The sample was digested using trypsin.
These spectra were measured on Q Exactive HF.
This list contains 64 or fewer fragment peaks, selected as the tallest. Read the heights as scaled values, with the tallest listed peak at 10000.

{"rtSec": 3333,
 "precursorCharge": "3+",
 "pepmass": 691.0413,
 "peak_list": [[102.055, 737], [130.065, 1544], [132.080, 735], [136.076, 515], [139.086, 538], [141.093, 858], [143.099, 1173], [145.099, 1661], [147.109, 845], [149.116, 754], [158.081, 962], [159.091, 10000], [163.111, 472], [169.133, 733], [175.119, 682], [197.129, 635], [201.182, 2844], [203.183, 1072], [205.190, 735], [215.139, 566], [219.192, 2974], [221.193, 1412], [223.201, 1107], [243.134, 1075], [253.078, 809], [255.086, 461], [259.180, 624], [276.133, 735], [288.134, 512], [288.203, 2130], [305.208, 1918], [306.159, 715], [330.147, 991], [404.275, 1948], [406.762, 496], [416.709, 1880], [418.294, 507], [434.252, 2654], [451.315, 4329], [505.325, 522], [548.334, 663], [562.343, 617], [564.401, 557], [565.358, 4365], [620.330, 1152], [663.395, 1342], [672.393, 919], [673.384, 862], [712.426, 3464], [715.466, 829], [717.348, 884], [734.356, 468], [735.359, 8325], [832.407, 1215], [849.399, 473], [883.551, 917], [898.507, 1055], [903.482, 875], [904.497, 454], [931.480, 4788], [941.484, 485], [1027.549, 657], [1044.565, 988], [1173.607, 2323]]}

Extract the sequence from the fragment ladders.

A neutral mass of 2070.102 Da follows from the precursor at m/z 691.0413 with charge 3+.

y ladder, read from the C-terminal end, beginning with water plus a proton (19.018):
y1 451.315: +432.297 = K(+304.21)
y2 565.358: +114.043 = N
y3 712.426: +147.068 = F
y4 898.507: +186.081 = W
y5 1027.549: +129.042 = E
From the last y ion to the intact peptide (MH+): 1043.56 = a gap that this step does not resolve

The b ions, taken from the N-terminus, build up from a proton (1.007):
b1 434.252: +433.245 = E with the terminal +304.21
b2 620.330: +186.078 = W
b3 735.359: +115.029 = D
b4 832.407: +97.048 = P
b5 931.480: +99.073 = V
b6 1044.565: +113.085 = L/I
b7 1173.607: +129.042 = E

Spectrum assigned to [iTRAQ8plex]-EWDPVIEWFNK[iTRAQ8plex] (calc. 2070.104 Da). The mass differences alone cannot distinguish L from I.

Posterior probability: 0.99
Identified fragments: {"y1": 451.315, "y2": 565.358, "y3": 712.426, "y4": 898.507, "y5": 1027.549, "b1": 434.252, "b2": 620.330, "b3": 735.359, "b4": 832.407, "b5": 931.480, "b6": 1044.565, "b7": 1173.607, "y2-NH3": 548.334, "b3-H2O": 717.348, "a5": 903.482, "PV-CO internal": 169.133, "PV internal": 197.129, "IE-CO internal": 215.139, "IE internal": 243.134, "imm E": 102.055, "imm W": 159.091}